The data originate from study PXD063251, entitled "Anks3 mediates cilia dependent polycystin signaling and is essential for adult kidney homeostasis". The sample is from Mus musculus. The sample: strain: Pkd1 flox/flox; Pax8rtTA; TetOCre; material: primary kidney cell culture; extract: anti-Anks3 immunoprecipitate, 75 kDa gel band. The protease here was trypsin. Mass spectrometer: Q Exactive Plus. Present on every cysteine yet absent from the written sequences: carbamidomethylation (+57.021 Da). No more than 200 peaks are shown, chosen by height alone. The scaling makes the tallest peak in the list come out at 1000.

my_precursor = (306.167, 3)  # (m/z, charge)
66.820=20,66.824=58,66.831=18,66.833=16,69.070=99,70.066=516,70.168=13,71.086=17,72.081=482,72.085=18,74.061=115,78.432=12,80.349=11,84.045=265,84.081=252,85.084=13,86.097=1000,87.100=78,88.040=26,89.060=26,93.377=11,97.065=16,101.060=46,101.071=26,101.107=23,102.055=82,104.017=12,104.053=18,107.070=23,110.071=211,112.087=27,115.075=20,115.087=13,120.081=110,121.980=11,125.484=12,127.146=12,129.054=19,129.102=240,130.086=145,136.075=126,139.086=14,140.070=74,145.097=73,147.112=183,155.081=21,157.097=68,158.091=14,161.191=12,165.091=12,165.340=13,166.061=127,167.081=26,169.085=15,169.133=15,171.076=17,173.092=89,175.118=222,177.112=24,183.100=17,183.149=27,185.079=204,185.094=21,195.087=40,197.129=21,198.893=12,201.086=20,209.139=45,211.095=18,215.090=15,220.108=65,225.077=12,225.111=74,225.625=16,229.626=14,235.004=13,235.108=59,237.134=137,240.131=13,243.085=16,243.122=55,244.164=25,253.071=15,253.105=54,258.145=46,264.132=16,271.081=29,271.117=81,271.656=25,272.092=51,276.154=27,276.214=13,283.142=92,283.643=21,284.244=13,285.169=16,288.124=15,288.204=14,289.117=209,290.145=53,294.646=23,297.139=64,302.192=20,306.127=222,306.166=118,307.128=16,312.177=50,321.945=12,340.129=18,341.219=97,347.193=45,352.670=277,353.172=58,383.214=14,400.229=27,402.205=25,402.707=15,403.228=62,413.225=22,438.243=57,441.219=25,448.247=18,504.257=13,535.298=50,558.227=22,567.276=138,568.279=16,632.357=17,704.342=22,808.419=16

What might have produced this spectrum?
- IVHGYAEK [99%]

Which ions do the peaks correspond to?
147.112 y(1) +K
74.061 y(1)^2+
276.154 y(2) +E
347.193 y(3) +A
567.276 y(5) +GY
704.342 y(6) +H
352.670 y(6)^2+
402.205 y(7)^2+ +V
129.102 y(1)-H2O
130.086 y(1)-NH3
258.145 y(2)-H2O
306.166 parent^3+
72.081 immonium V
84.045 immonium E-H2O
84.081 immonium K-NH3
86.097 immonium L/I
101.107 immonium K
102.055 immonium E
110.071 immonium H
136.075 immonium Y
85.084 immonium K-NH3 isotope
87.100 immonium L/I isotope
353.172 y(6)^2+ isotope
402.707 y(7)^2+ isotope
568.279 y(5) isotope

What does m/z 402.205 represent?
You are looking at y(7)^2+ at m/z 402.205, which corresponds to the last 7 residues (VHGYAEK), charge 2+.

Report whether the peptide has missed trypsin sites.
The peptide contains none.

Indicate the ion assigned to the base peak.
The identity of the m/z 86.097 peak is immonium L/I: the immonium ion of leucine or isoleucine.

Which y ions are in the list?
y1, y2, y3, y5, y6 and y7.